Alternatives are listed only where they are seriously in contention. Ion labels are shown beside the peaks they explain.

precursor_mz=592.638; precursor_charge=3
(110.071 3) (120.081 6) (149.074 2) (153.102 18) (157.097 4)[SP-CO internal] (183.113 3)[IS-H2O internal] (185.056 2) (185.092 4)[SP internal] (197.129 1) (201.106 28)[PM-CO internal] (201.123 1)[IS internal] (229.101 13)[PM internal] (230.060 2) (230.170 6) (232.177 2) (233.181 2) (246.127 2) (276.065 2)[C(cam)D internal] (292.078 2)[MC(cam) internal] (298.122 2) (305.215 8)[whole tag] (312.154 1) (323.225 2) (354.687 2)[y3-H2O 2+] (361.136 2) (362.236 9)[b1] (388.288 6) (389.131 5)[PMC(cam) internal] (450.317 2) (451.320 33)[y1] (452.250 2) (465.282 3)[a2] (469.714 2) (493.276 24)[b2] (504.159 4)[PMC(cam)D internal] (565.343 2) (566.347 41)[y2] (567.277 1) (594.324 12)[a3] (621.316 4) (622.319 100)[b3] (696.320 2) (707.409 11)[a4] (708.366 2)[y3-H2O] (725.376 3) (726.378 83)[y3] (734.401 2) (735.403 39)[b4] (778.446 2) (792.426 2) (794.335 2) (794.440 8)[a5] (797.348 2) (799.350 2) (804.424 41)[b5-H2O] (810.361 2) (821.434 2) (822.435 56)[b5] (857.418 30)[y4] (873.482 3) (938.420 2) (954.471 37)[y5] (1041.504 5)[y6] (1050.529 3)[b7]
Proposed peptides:
- (tmtpro)-GMEISPMC(cam)DK(tmtpro) (confidence 99%)
Modified residues: a TMTpro tag on the N-terminus, carbamidomethylation on C8 and a TMTpro tag on K10
Calculated mass: 1774.8913 Da
Bond coverage: 9 of 9
Neutral mass: 1774.892 Da

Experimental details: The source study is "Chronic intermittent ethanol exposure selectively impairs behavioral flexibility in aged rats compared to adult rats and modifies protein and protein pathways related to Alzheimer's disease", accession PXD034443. Sample from Rattus norvegicus. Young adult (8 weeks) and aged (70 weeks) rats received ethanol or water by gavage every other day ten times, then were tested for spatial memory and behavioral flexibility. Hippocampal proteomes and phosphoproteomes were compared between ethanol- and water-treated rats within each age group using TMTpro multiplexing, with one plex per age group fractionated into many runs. Sample conditions: material: hippocampus; time: young adult (8 weeks old at start); tmt mix: ethanol gavage and water gavage rats; fraction: 1. The peptides result from digestion with trypsin. Tandem mass spectra were obtained on Q Exactive HF.